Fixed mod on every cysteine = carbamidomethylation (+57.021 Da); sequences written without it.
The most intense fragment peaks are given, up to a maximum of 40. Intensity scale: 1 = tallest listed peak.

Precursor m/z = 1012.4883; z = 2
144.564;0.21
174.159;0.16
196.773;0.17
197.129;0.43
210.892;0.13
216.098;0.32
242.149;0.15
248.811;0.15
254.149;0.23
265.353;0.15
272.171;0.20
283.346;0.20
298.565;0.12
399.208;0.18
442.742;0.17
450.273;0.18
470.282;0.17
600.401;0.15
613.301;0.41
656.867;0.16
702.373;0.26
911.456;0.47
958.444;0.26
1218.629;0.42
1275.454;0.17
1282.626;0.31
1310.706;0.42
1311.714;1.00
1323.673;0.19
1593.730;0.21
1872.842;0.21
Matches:
* VPGITCNPVQGAM(ox)YTFPR	0.90
Modified residues: oxidation on M13
Backbone bonds with an ion: 5 of 17
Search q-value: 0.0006
Precursor neutral mass: 2022.962 Da
Annotation:
b(2): 197.129
b(3): 254.149
y(2): 272.171
b(5)-H2O: 450.273
y(8): 958.444
y(11)-CH4SO: 1218.629
y(11): 1282.626

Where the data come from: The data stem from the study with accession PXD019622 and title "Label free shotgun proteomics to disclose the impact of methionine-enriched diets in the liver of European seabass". The sample was sourced from Dicentrarchus labrax. Recorded for this sample: material: liver; time: 85 days of feeding. Digestion: trypsin. Source instrument: Q Exactive.